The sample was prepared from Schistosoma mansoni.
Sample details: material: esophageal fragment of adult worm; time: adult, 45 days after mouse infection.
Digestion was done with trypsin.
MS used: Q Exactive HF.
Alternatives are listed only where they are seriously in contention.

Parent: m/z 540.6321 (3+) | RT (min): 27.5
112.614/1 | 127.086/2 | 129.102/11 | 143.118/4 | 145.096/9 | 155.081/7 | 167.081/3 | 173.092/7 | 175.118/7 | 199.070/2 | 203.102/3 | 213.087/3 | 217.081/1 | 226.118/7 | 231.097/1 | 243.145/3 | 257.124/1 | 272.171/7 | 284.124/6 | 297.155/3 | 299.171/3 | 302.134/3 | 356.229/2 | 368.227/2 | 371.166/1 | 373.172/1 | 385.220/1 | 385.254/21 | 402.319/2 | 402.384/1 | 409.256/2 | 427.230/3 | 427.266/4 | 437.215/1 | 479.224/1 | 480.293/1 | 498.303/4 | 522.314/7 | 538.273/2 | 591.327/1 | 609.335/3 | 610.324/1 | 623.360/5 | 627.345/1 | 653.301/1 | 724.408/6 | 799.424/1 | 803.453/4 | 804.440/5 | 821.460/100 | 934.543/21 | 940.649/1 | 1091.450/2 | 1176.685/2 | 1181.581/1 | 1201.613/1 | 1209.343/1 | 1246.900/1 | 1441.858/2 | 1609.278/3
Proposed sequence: ATEAANKLPTTHPIR - 99%
Modified residues: none; Bonds covered: 11 of 14; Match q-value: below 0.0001; Protein: 14-3-3 protein, putative (G4LUI7); Residues: 163-177; Species: Schistosoma mansoni; Observed mass: 1618.874 Da; Order not shown by the fragments: A1-T2, N6-K7, P13-I14
Fragment annotation: 145.096 a2; 155.081 b2-H2O; 173.092 b2; 175.118 y1; 203.102 int(TT); 213.087 int(TE-H2O); 231.097 int(TE); 243.145 int(NK); 257.124 int(AAN); 284.124 b3-H2O; 302.134 b3; 356.229 int(NKL); 368.227 y3-NH3; 373.172 b4; 385.220 int(AANK); 385.254 y3; 427.266 int(ANKL); 437.215 int(PTTH); 522.314 y4; 623.360 y5; 724.408 y6; 799.424 b8; 803.453 y7-H2O; 804.440 y7-NH3; 821.460 y7; 934.543 y8; 1176.685 y10